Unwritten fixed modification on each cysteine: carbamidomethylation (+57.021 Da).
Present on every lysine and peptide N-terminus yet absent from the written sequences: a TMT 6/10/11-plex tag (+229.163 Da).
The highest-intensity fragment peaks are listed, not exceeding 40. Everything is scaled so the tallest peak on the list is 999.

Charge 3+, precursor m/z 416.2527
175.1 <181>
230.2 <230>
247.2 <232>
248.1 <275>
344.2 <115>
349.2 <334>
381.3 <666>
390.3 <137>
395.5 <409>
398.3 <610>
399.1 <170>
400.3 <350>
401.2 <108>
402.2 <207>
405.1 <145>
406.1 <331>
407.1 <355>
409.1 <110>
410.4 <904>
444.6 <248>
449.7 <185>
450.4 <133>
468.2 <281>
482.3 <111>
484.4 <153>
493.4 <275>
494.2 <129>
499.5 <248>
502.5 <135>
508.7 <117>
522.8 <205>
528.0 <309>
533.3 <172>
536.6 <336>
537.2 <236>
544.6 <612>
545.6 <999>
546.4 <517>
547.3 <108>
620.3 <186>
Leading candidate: RIQSLASSR, probability 0.99
Formula: C49[13C]4H96N17[15N]O16 | Error: +0.5 ppm | Cleavages seen: 6 of 8 | Protein: Microtubule-actin cross-linking factor 1, isoforms 1/2/3/4/5 (MACF1, Q9UPN3) | Position in protein: 1070-1078 | Measured neutral mass: 1245.736 Da
Peak labels: 175.1 [y1] | 349.2 [y3] | 533.3 [y5] | 620.3 [y6] | 499.5 [b2] | 493.4 [b7++] | 537.2 [b8++] | 482.3 [b2-NH3] | 410.4 [p-H2O+++]

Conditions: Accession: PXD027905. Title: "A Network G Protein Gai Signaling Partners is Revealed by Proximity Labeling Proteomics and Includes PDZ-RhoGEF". Material from Homo sapiens was analysed. Cleavage enzyme: trypsin. Fragmentation: CID; instrument: Orbitrap Fusion. Expect fragment mass errors of up to 0.5 m/z.